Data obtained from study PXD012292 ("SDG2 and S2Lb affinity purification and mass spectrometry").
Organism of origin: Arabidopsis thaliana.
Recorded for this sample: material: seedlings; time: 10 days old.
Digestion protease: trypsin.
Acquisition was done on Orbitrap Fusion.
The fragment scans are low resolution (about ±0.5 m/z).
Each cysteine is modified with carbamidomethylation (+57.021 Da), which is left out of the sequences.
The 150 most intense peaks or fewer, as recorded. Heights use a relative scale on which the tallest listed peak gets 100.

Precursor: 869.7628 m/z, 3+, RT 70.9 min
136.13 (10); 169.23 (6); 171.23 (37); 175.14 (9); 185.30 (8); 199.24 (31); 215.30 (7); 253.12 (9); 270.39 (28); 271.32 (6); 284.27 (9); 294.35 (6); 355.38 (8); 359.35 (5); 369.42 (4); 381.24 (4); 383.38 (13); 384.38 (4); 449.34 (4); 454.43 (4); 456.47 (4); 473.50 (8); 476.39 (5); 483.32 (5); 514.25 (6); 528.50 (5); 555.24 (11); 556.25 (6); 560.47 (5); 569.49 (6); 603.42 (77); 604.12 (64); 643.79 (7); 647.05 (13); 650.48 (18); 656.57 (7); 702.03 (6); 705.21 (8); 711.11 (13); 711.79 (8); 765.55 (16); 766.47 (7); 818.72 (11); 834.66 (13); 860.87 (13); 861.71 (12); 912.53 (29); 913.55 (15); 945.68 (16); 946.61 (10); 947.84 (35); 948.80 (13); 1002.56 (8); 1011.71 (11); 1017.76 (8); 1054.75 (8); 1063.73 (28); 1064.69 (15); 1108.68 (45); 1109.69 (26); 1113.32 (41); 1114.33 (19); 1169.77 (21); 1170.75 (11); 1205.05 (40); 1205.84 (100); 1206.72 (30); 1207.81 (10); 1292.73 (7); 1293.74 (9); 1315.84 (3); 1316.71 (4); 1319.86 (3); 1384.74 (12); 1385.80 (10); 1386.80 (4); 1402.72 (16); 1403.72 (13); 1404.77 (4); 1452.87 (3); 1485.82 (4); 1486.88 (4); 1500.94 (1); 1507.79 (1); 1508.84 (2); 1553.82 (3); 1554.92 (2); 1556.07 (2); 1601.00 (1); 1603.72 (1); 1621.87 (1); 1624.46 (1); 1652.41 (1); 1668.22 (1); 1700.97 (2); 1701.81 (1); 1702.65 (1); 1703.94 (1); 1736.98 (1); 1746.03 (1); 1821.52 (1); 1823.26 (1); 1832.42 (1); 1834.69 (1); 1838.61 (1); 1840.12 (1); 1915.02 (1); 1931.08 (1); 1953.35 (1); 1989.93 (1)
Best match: VVALVCQHFTCSPPVFDSSSLTR
Certainty: confident
Mods: only the fixed ones; Chemical formula: C114H179N31O35S2; Monoisotopic mass: 2606.2621 Da; Matched intensity: 51%; Cleavages seen: 16 of 22; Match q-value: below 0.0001
Interpreted peaks:
171.23,a2+
175.14,y1+
199.24,b2+
270.39,b3+
355.38,a4+
383.38,b4+
384.38,b4+ M+1
476.39,y4+
555.24,y10++
603.42,y11++
647.05,y12++
650.48,y6+
702.03,b12++
765.55,y7+
766.47,y7+ M+1
912.53,y8+
913.55,y8+ M+1
1011.71,y9+
1054.75,b9+ or y18-H2O++
1063.73,y18++
1108.68,y10+
1109.69,y10+ M+1
1113.32,y19++
1169.77,y20++
1205.05,y21++
1292.73,y12+
1315.84,b11+
1384.74,b12-H2O+
1385.80,b12-H2O+ M+1
1402.72,b12+
1403.72,b12+ M+1
1452.87,y13+
1553.82,y14+
1554.92,y14+ M+1
1700.97,y15+
1701.81,y15+ M+1